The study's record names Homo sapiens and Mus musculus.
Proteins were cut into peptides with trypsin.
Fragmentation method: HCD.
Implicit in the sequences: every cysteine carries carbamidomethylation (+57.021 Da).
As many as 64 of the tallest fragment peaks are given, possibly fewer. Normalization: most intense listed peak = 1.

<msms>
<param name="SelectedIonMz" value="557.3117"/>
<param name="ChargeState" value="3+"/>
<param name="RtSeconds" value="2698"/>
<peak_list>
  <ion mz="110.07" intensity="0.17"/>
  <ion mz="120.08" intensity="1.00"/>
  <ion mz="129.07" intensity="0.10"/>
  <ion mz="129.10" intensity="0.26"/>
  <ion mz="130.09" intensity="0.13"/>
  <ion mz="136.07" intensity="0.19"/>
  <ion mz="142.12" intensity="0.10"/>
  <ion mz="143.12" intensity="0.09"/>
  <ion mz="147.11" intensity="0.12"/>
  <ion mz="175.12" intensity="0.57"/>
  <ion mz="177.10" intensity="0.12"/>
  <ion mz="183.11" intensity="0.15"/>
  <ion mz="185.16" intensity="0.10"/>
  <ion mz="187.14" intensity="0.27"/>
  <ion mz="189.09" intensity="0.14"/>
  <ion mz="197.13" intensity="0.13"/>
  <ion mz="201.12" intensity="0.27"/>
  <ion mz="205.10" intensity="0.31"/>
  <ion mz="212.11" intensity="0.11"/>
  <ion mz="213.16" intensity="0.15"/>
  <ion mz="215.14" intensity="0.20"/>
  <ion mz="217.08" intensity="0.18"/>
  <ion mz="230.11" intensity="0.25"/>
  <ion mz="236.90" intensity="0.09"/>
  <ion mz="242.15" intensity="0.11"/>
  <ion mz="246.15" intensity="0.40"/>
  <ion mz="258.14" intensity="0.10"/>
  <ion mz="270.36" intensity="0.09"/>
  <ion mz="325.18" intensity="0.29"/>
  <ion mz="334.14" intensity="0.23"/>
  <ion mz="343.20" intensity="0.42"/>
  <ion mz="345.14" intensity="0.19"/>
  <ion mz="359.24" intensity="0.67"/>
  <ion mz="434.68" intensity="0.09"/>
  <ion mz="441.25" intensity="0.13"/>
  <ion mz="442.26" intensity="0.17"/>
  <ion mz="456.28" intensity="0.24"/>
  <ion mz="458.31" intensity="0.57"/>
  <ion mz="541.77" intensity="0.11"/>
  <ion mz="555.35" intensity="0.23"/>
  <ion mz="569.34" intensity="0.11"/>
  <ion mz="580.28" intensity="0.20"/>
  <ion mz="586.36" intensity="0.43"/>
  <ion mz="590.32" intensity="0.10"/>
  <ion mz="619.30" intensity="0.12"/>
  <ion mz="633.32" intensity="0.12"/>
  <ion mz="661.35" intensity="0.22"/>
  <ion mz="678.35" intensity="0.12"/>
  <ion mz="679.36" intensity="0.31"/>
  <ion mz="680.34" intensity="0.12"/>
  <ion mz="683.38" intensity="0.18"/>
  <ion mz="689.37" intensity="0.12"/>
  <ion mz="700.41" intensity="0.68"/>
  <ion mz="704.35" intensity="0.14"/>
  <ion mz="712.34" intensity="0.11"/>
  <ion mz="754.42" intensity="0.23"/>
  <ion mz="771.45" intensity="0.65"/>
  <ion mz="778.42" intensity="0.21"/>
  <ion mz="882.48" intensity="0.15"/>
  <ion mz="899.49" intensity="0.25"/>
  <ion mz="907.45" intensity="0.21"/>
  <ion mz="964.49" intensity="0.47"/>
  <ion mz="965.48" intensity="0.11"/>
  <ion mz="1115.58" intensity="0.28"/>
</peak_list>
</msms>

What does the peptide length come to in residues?
The peptide is 15 residues long.

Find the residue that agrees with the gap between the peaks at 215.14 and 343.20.
gap=128.06; residue=glutamine (Q); residue mass=128.06

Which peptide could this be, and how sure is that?
ITQLVSEQANQVLAR, 99%

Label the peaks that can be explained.
175.12 (y1), 185.16 (internal LV-CO), 187.14 (a2), 189.09 (internal SE-CO), 197.13 (b2-H2O), 213.16 (internal LV), 215.14 (b2), 217.08 (internal SE), 230.11 (internal TQ), 242.15 (internal QL), 246.15 (y2), 325.18 (b3-H2O), 343.20 (b3), 345.14 (internal SEQ), 359.24 (y3), 442.26 (internal TQLV), 456.28 (b4), 458.31 (y4), 555.35 (b5), 569.34 (y5-NH3), 586.36 (y5), 683.38 (y6-NH3), 700.41 (y6), 754.42 (y7-NH3), 771.45 (y7), 882.48 (y8-NH3), 1115.58 (y10)